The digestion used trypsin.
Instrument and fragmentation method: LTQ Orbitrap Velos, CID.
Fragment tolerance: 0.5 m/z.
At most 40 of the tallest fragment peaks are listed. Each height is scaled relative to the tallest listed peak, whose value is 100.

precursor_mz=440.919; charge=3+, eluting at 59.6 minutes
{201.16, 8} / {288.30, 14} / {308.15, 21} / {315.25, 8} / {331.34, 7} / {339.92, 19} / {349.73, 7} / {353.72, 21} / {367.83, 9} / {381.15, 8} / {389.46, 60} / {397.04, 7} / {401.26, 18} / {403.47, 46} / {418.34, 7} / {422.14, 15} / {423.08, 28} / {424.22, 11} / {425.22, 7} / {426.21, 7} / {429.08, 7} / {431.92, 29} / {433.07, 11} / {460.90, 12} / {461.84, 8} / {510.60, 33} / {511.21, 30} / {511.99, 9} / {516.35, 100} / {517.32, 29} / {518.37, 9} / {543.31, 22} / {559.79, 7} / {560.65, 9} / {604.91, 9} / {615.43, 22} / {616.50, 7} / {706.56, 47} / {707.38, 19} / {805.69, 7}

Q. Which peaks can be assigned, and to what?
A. y_2 (288.30), y_3 (401.26), y_3++ (201.16), y_4 (516.35), y_5 (615.43), y_5++ (308.15), y_6++ (389.46), y_9++ (559.79), b_3 (331.34), b_5 (543.31), b_6 (706.56), b_6++ (353.72), b_7++ (403.47), b_8++ (460.90), y_5 iso1 (616.50), b_6 iso1 (707.38)

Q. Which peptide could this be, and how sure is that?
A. SDKLVYVDLLR (99%)

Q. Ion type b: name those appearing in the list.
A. b3, b5, b6, b7 and b8.